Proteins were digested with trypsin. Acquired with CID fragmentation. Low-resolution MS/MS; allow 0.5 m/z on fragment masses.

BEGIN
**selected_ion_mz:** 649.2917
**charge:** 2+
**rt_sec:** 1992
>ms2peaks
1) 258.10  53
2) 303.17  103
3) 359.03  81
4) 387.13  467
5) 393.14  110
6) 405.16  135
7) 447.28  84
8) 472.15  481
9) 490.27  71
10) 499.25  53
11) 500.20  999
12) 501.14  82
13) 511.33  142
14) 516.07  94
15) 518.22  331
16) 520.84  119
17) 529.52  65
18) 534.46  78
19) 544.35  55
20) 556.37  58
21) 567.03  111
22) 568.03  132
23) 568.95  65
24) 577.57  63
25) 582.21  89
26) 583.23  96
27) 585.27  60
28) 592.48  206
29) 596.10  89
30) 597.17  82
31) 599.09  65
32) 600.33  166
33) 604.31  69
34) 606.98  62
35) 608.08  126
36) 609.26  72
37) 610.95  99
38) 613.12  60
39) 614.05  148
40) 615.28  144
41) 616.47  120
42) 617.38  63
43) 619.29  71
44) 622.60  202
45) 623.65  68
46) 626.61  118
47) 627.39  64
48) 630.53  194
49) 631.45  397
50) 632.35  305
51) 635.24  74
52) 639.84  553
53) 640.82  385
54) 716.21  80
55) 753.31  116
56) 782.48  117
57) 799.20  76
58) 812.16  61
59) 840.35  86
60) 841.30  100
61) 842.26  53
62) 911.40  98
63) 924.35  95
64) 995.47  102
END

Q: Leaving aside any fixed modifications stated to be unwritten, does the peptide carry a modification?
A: Yes, it is modified: acetylation on the N-terminus.

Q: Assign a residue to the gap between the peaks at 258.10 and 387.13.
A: The spacing comes out at 129.03. That corresponds to glutamate (E), residue mass 129.04.

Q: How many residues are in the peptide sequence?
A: Number of residues: 13.

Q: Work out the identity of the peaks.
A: 303.17 is y(3); 511.33 is y(5); 582.21 is y(6); 782.48 is y(8); 911.40 is y(9); 520.84 is y(10)^2; 556.37 is y(11)^2; 258.10 is b(3); 387.13 is b(4); 516.07 is b(5); 716.21 is b(7); 924.35 is b(9); 995.47 is b(10); 639.84 is prec-H2O^2

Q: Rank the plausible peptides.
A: (+42.01)-SGAEEEAAHAAGR, high

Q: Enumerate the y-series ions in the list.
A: y3, y5, y6, y8, y9, y10 and y11.

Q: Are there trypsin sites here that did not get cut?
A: No.

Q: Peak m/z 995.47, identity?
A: At m/z 995.47 the ion is b(10), which denotes the first 10 residues (SGAEEEAAHA), charge 1+.

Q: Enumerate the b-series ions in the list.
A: b3, b4, b5, b7, b9 and b10.